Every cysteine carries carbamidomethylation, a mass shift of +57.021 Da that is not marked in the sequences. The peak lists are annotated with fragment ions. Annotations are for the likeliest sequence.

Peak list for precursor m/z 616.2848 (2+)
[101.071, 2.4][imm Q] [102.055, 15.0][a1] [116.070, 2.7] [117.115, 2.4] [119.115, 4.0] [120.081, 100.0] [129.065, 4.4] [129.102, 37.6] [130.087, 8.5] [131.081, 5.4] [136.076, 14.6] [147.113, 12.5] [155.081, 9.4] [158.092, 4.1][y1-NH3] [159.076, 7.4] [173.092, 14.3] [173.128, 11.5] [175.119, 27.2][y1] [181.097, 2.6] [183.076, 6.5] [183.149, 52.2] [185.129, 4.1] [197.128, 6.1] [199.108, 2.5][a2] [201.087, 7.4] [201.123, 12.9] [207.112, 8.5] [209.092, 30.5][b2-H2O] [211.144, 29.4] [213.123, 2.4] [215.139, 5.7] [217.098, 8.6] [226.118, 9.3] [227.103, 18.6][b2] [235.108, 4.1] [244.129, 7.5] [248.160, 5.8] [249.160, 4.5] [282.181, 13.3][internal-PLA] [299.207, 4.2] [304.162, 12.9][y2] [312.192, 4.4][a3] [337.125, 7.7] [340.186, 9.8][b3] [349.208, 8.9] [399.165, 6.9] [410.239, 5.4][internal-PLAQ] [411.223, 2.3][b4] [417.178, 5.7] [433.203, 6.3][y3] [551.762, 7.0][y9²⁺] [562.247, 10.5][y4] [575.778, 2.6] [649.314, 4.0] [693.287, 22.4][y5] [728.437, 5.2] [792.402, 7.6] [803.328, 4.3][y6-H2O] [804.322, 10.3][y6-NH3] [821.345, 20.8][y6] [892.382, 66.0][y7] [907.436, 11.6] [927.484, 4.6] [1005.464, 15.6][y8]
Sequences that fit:
  [Acetyl]-SPLAQMEEER	0.99
Formula: C50H82N14O20S; Precursor error: -0.0 ppm; Backbone bonds with an ion: 9 of 9; Source protein: Septin-7 (SEPTIN7, Q16181); Protein positions: 334-343; Taxon: Homo sapiens; Observed mass: 1230.555 Da; Order not fixed by the main ion series: none

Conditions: Species sampled: Homo sapiens. Recorded for this sample: run type: fraction series; material: post-mortem brain tissue; clinical group: dementia; fraction: ERLIC fraction 13. The enzyme used for digestion was trypsin. Peptides were fragmented with HCD.